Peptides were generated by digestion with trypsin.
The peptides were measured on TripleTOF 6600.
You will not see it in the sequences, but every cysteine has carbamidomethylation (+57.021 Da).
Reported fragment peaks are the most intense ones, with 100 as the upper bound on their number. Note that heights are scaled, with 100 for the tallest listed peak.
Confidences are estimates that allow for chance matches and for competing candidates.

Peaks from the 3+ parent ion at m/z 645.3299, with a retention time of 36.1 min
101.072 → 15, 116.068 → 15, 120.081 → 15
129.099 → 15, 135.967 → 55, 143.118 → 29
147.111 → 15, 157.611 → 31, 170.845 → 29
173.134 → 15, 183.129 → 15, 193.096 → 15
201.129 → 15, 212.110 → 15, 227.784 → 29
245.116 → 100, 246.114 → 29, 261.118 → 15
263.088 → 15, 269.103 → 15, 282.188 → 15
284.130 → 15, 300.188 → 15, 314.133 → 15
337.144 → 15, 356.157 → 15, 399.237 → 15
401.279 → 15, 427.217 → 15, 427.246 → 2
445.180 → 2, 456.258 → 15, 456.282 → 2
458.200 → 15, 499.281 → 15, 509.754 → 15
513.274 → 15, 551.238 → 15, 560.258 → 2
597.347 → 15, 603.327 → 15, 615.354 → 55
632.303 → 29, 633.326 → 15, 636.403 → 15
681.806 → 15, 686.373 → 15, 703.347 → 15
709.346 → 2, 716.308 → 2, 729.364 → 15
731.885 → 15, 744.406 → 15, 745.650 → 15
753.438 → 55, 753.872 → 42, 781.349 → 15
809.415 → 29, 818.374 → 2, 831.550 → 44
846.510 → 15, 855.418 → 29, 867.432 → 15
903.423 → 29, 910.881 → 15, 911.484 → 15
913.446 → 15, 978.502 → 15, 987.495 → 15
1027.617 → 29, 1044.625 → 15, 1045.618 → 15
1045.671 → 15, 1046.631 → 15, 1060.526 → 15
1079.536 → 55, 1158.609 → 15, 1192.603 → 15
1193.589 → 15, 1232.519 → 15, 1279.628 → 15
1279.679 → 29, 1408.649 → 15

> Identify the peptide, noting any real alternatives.
ISVEPESLTFSEPNEKK
How sure: confident
Alternatives: none in contention

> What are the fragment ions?
147.111 (y1), 615.354 (y5), 744.406 (y6), 978.502 (y8), 1079.536 (y9), 1192.603 (y10), 1279.628 (y11), 1408.649 (y12), 867.432 (y15++), 201.129 (b2), 300.188 (b3), 855.418 (b8), 129.099 (y1-H2O), 597.347 (y5-H2O), 809.415 (y14-NH3++), 282.188 (b3-H2O), 173.134 (a2), 314.133 (internal PES), 427.217 (internal PESL), 120.081 (Imm-F), 1193.589 (y10 13C)

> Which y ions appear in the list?
y1, y5, y6, y8, y9, y10, y11, y12 and y15.

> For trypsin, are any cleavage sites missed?
missed=1; after K16.